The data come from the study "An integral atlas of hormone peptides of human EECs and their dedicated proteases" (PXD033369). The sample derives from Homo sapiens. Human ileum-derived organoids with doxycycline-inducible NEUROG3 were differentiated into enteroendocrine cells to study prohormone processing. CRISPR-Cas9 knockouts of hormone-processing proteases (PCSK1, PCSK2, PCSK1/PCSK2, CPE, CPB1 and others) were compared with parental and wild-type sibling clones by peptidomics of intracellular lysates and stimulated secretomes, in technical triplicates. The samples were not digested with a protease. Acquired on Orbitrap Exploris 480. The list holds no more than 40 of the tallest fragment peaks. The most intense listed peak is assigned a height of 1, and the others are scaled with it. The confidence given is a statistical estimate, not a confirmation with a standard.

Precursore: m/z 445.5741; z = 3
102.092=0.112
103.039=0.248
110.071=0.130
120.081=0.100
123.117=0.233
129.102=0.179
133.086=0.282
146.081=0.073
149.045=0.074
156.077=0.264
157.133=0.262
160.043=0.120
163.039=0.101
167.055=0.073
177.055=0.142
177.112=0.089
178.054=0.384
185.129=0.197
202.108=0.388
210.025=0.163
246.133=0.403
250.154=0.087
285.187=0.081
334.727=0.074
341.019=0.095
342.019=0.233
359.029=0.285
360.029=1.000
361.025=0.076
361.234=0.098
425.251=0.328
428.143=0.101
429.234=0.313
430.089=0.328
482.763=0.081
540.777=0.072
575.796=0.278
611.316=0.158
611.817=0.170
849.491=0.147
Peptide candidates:
* LAADDPEVRVLH (90%)
Elemental formula: C58H95N17O19
Theoretical neutral mass: 1333.6990 Da
Share of listed intensity explained: 25%
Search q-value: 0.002
From protein: Ephrin-A1 (EFNA1, P20827)
Position in protein: 166-177
Species: Homo sapiens
Observed mass: 1333.700 Da
Identified fragments:
102.092=0.112 <?>
103.039=0.248 <?>
110.071=0.130 <imm(H)>
120.081=0.100 <?>
123.117=0.233 <?>
129.102=0.179 <?>
133.086=0.282 <?>
146.081=0.073 <?>
149.045=0.074 <?>
156.077=0.264 <y1>
157.133=0.262 <a2>
160.043=0.120 <?>
163.039=0.101 <?>
167.055=0.073 <?>
177.055=0.142 <?>
177.112=0.089 <?>
178.054=0.384 <?>
185.129=0.197 <b2>
202.108=0.388 <?>
210.025=0.163 <?>
246.133=0.403 <?>
250.154=0.087 <?>
285.187=0.081 <?>
334.727=0.074 <?>
341.019=0.095 <?>
342.019=0.233 <?>
359.029=0.285 <?>
360.029=1.000 <?>
361.025=0.076 <?>
361.234=0.098 <?>
425.251=0.328 <y7^2+>
428.143=0.101 <?>
429.234=0.313 <?>
430.089=0.328 <?>
482.763=0.081 <y8^2+>
540.777=0.072 <?>
575.796=0.278 <y10^2+>
611.316=0.158 <y11^2+>
611.817=0.170 <y11^2+ isotope>
849.491=0.147 <y7>